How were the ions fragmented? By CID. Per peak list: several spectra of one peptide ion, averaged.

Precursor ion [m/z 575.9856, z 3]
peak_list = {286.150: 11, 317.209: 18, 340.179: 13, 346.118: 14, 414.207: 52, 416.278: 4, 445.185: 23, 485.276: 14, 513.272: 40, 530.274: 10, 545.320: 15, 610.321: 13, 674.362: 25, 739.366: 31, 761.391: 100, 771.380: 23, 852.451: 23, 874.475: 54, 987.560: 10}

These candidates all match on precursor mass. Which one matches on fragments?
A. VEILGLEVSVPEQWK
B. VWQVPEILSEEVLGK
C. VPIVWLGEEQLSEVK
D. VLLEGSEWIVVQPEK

Select B (VWQVPEILSEEVLGK).

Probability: 99%
Peak assignments: y7 (761.391) | y8 (874.475) | b3 (414.207) | b4 (513.272) | b6 (739.366) | y6 (674.362) | internal-SEEV (445.185) | b7 (852.451) | y3 (317.209) | y5 (545.320) | internal-SEE (346.118) | y9-H2O++ (485.276) | b5 (610.321) | internal-PEI (340.179) | b2 (286.150) | y9 (987.560) | y4 (416.278)